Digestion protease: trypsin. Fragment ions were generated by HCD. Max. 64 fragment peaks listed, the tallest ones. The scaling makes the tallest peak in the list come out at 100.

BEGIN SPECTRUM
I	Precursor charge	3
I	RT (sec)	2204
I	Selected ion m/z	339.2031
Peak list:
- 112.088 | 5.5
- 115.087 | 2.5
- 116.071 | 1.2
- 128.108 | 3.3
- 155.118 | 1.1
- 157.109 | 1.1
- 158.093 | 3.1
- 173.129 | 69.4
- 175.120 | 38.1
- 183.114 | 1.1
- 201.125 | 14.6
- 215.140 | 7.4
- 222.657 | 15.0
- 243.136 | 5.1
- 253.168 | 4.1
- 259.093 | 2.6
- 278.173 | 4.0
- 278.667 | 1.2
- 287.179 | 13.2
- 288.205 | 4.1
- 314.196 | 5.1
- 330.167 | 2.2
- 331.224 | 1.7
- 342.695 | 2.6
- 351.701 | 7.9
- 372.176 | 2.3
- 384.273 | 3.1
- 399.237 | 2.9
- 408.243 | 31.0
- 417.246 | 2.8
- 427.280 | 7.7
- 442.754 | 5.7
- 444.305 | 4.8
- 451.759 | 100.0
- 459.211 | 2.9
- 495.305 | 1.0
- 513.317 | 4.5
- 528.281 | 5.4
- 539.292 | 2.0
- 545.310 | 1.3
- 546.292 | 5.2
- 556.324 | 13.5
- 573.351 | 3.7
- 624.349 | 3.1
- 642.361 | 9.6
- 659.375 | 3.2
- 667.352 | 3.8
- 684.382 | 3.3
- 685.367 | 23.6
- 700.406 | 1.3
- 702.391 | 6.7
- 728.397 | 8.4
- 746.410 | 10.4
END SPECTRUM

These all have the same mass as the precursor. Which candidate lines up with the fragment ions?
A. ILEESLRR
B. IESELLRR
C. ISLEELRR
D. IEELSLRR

The answer is C. Matched b and y fragment ions: 6 for A, 9 for B, 11 for C and 8 for D.

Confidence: 0.99
Identified fragments: 112.088 is imm(R-NH3); 157.109 is y1-H2O; 158.093 is y1-NH3; 173.129 is a2; 175.120 is y1; 183.114 is b2-H2O; 201.125 is b2; 215.140 is int. LE-CO; 222.657 is y3++; 243.136 is int. LE; 259.093 is int. EE; 278.173 is y4-H2O++; 278.667 is y4-NH3++; 287.179 is y4++; 314.196 is y2-NH3; 330.167 is int. SLE; 331.224 is y2; 342.695 is y5-H2O++; 351.701 is y5++; 372.176 is int. LEE; 399.237 is y6-H2O++; 408.243 is y6++; 427.280 is y3-NH3; 442.754 is y7-H2O++; 444.305 is y3; 451.759 is y7++; 459.211 is int. SLEE; 528.281 is int. EELR; 556.324 is y4-NH3; 573.351 is y4; 684.382 is y5-H2O; 685.367 is y5-NH3; 702.391 is y5